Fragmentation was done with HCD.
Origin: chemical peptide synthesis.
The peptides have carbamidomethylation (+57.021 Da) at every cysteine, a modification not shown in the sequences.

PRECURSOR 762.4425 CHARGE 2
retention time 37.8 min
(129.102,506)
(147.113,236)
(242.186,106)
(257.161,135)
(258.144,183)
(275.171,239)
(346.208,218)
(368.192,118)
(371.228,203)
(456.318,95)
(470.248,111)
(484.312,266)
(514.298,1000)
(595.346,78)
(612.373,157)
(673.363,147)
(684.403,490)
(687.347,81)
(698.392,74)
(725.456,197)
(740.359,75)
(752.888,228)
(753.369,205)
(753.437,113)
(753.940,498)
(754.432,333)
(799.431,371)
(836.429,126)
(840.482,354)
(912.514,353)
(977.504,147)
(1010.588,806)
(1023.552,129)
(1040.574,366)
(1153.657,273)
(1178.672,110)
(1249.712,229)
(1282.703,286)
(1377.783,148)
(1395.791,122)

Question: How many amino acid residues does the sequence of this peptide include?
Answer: A total of 14 residues.

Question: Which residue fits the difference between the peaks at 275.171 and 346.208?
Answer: Observed 71.037, residue mass 71.037, matched to alanine (A).

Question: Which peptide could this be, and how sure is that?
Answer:
  KLEIQLDGLPAAQK | 0.99

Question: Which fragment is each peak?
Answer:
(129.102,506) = y1-H2O
(147.113,236) = y1
(242.186,106) = b2
(257.161,135) = y2-H2O
(258.144,183) = y2-NH3
(275.171,239) = y2
(346.208,218) = y3
(368.192,118) = internal PAAQ
(371.228,203) = b3
(456.318,95) = a4
(470.248,111) = unassigned
(484.312,266) = b4
(514.298,1000) = y5
(595.346,78) = b5-NH3
(612.373,157) = b5
(673.363,147) = unassigned
(684.403,490) = y7
(687.347,81) = unassigned
(698.392,74) = y13²⁺
(725.456,197) = b6
(740.359,75) = unassigned
(752.888,228) = unassigned
(753.369,205) = unassigned
(753.437,113) = prec-H2O²⁺
(753.940,498) = unassigned
(754.432,333) = unassigned
(799.431,371) = y8
(836.429,126) = unassigned
(840.482,354) = b7
(912.514,353) = y9
(977.504,147) = unassigned
(1010.588,806) = b9
(1023.552,129) = y10-NH3
(1040.574,366) = y10
(1153.657,273) = y11
(1178.672,110) = b11
(1249.712,229) = b12
(1282.703,286) = y12
(1377.783,148) = b13
(1395.791,122) = y13

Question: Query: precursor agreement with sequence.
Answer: A theoretical m/z of 762.4432 puts the error at -0.9 ppm.

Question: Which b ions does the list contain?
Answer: b2, b3, b4, b5, b6, b7, b9, b11, b12 and b13.

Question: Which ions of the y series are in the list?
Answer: y1, y2, y3, y5, y7, y8, y9, y10, y11, y12 and y13.

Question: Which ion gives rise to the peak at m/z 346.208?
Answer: m/z 346.208: y3, the last 3 residues (AQK), charge 1+.